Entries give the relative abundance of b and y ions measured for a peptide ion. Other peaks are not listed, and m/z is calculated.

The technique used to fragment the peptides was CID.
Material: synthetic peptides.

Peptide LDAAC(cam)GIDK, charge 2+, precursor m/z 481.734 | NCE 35
147.113	1 <y1>
229.118	38 <b2>
262.140	7 <y2>
296.642	1 <y5 2+>
300.155	11 <b3>
332.160	1 <y6 2+>
367.679	7 <y7 2+>
371.193	8 <b4>
375.224	1 <y3>
425.192	2 <y8 2+>
432.245	11 <y4>
531.223	3 <b5>
588.245	1 <b6>
592.276	36 <y5>
663.313	27 <y6>
701.329	6 <b7>
734.350	100 <y7>
816.356	7 <b8>
849.377	17 <y8>

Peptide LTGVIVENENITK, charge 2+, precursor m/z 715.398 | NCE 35
215.139	4 <b2>
248.160	25 <y2>
272.160	4 <b3>
361.245	8 <y3>
371.229	29 <b4>
424.211	4 <y7 2+>
475.287	17 <y4>
484.313	29 <b5>
583.381	29 <b6>
604.330	12 <y5>
608.333	12 <y11 2+>
658.856	11 <y12 2+>
718.373	1 <y6>
826.467	6 <b8>
847.416	64 <y7>
946.484	100 <y8>
955.509	8 <b9>
1059.568	86 <y9>
1069.552	9 <b10>
1158.636	2 <y10>
1182.636	33 <b11>
1215.658	15 <y11>
1283.684	10 <b12>
1316.706	1 <y12>

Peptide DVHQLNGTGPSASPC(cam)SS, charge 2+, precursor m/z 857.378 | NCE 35
352.162	2 <b3>
353.113	5 <y3>
433.212	1 <b8 2+>
450.165	75 <y4>
480.220	6 <b4>
510.249	1 <b10 2+>
537.197	56 <y5>
589.283	1 <b12 2+>
593.304	16 <b5>
608.234	5 <y6>
632.799	1 <b13 2+>
681.326	1 <b14 2+>
695.266	2 <y7>
707.347	25 <b6>
750.331	9 <y15 2+>
761.341	10 <b15 2+>
764.369	8 <b7>
792.319	23 <y8>
799.865	6 <y16 2+>
804.857	25 <b16 2+>
849.341	20 <y9>
865.416	9 <b8>
922.438	17 <b9>
950.388	8 <y10>
1007.410	24 <y11>
1019.490	2 <b10>
1106.522	11 <b11>
1121.453	14 <y12>
1177.560	73 <b12>
1234.537	2 <y13>
1264.592	100 <b13>
1361.644	1 <b14>
1362.595	2 <y14>
1499.654	1 <y15>
1521.675	1 <b15>
1598.723	1 <y16>

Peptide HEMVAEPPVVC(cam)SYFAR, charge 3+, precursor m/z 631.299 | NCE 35
197.116	1 <y3 2+>
246.156	2 <y2>
249.112	1 <b4 2+>
267.109	1 <b2>
322.164	1 <y5 2+>
349.152	2 <b6 2+>
393.224	9 <y3>
397.679	6 <b7 2+>
398.149	2 <b3>
402.179	6 <y6 2+>
446.205	6 <b8 2+>
451.713	18 <y7 2+>
495.739	16 <b9 2+>
497.218	3 <b4>
501.247	3 <y8 2+>
545.273	23 <b10 2+>
549.774	8 <y9 2+>
556.288	11 <y4>
568.255	4 <b5>
598.300	100 <y10 2+>
643.320	11 <y5>
662.821	2 <y11 2+>
668.805	6 <b12 2+>
697.297	59 <b6>
698.340	13 <y12 2+>
750.336	8 <b13 2+>
794.350	3 <b7>
803.350	23 <y6>
813.394	1 <y14 2+>
823.871	4 <b14 2+>
859.389	8 <b15 2+>
891.403	1 <b8>
902.419	17 <y7>
990.471	14 <b9>
1001.487	5 <y8>
1089.540	3 <b10>
1098.540	4 <y9>
1195.593	1 <y10>
1336.602	1 <b12>

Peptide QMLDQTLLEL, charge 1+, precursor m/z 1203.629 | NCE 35
373.190	2 <b3>
374.229	1 <y3>
487.313	1 <y4>
488.217	7 <b4>
588.360	3 <y5>
616.276	8 <b5>
716.419	8 <y6>
717.324	9 <b6>
830.408	29 <b7>
831.446	4 <y7>
943.492	59 <b8>
944.530	15 <y8>
1072.534	100 <b9>
1075.570	1 <y9>

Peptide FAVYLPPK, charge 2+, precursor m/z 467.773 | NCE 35
147.113	1 <y1>
219.113	48 <b2>
244.166	2 <y2>
309.186	1 <y5 2+>
318.181	18 <b3>
341.218	56 <y3>
358.721	11 <y6 2+>
394.239	2 <y7 2+>
454.302	14 <y4>
481.245	4 <b4>
594.329	33 <b5>
617.366	56 <y5>
691.381	3 <b6>
716.434	100 <y6>
787.471	8 <y7>
788.434	5 <b7>

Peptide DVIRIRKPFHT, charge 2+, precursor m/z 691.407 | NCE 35
215.103	1 <b2>
257.124	3 <y2>
299.190	1 <b5 2+>
315.174	1 <y5 2+>
328.187	1 <b3>
377.240	1 <b6 2+>
393.224	2 <y6 2+>
404.193	1 <y3>
441.288	2 <b7 2+>
484.288	5 <b4>
489.814	1 <b8 2+>
501.246	7 <y4>
527.817	2 <y8 2+>
563.348	4 <b9 2+>
584.359	3 <y9 2+>
597.372	3 <b5>
629.341	8 <y5>
631.878	100 <b10 2+>
633.893	55 <y10 2+>
753.473	5 <b6>
785.442	3 <y6>
881.568	6 <b7>
898.526	6 <y7>
978.621	1 <b8>
1054.627	1 <y8>
1125.689	1 <b9>
1167.711	1 <y9>
1262.748	1 <b10>
1266.779	1 <y10>

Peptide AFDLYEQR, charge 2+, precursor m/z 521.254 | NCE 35
175.119	4 <y1>
219.113	25 <b2>
298.145	1 <y4 2+>
303.178	15 <y2>
334.140	51 <b3>
354.687	1 <y5 2+>
412.201	6 <y6 2+>
432.220	44 <y3>
447.224	34 <b4>
485.735	9 <y7 2+>
595.283	96 <y4>
610.287	25 <b5>
708.367	37 <y5>
739.330	10 <b6>
823.394	100 <y6>
867.388	6 <b7>
970.463	1 <y7>

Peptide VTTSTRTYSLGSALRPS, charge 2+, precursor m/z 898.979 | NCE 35
302.171	1 <b3>
359.204	2 <y3>
389.203	1 <b4>
400.735	1 <y8 2+>
444.251	1 <y9 2+>
472.288	2 <y4>
490.251	1 <b5>
499.251	1 <b9 2+>
525.783	1 <y10 2+>
543.325	7 <y5>
576.306	1 <y11 2+>
584.304	1 <b11 2+>
627.820	1 <b12 2+>
630.357	4 <y6>
646.352	7 <b6>
654.357	4 <y12 2+>
663.338	2 <b13 2+>
687.378	13 <y7>
704.881	8 <y13 2+>
747.400	3 <b7>
748.397	6 <y14 2+>
797.931	100 <b15 2+>
798.921	22 <y15 2+>
800.462	9 <y8>
846.457	36 <b16 2+>
849.444	3 <y16 2+>
887.495	6 <y9>
910.463	3 <b8>
997.495	4 <b9>
1050.558	12 <y10>
1110.579	8 <b10>
1151.605	18 <y11>
1167.600	3 <b11>
1254.632	12 <b12>
1307.707	4 <y12>
1325.670	7 <b13>
1408.754	1 <y13>
1438.754	6 <b14>
1495.786	1 <y14>
1594.855	1 <b15>
1596.834	1 <y15>
1691.907	1 <b16>

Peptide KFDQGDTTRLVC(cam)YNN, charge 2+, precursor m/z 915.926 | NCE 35
276.171	2 <b2>
391.198	20 <b3>
396.680	1 <b7 2+>
410.167	4 <y3>
447.204	1 <b8 2+>
519.256	2 <b4>
520.253	1 <y8 2+>
525.254	2 <b9 2+>
570.198	12 <y4>
576.278	2 <b5>
628.290	2 <y10 2+>
631.330	7 <b11 2+>
669.266	3 <y5>
691.305	32 <b6>
711.346	15 <b12 2+>
778.344	1 <y13 2+>
782.350	3 <y6>
792.877	23 <b13 2+>
849.899	100 <b14 2+>
851.878	11 <y14 2+>
893.400	12 <b8>
938.451	4 <y7>
1039.499	5 <y8>
1049.501	8 <b9>
1140.547	31 <y9>
1162.585	11 <b10>
1255.574	4 <y10>
1261.654	54 <b11>
1312.595	10 <y11>
1421.684	1 <b12>
1440.654	23 <y12>
1555.681	10 <y13>
1584.748	3 <b13>
1698.790	1 <b14>
1702.749	6 <y14>

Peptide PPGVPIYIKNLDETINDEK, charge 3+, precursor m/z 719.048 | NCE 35
252.134	2 <b3>
253.116	1 <y4 2+>
276.155	11 <y2>
309.658	1 <y5 2+>
351.203	26 <b4>
360.182	1 <y6 2+>
391.182	4 <y3>
448.255	1 <b5>
482.217	1 <y8 2+>
483.295	3 <b9 2+>
505.225	11 <y4>
540.316	8 <b10 2+>
561.340	22 <b6>
595.780	5 <y10 2+>
596.858	13 <b11 2+>
618.309	10 <y5>
654.372	53 <b12 2+>
659.828	13 <y11 2+>
719.357	1 <y6>
724.403	16 <b7>
769.417	5 <b14 2+>
797.902	6 <y13 2+>
825.959	4 <b15 2+>
837.487	48 <b8>
848.400	44 <y7>
854.444	11 <y14 2+>
882.980	4 <b16 2+>
902.970	100 <y15 2+>
952.504	4 <y16 2+>
963.427	49 <y8>
965.582	26 <b9>
981.015	20 <y17 2+>
1076.511	19 <y9>
1079.625	1 <b10>
1190.554	35 <y10>
1192.709	2 <b11>
1307.736	2 <b12>
1318.649	7 <y11>
1431.733	2 <y12>
1436.778	1 <b13>
1537.826	1 <b14>
1594.796	1 <y13>
1804.933	1 <y15>

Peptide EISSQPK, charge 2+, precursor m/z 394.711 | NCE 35
147.113	8 <y1>
230.132	3 <y4 2+>
243.134	26 <b2>
244.166	100 <y2>
273.648	42 <y5 2+>
330.166	10 <b3>
330.190	10 <y6 2+>
372.224	93 <y3>
417.198	5 <b4>
459.256	65 <y4>
545.257	8 <b5>
546.288	93 <y5>
642.309	8 <b6>
659.372	2 <y6>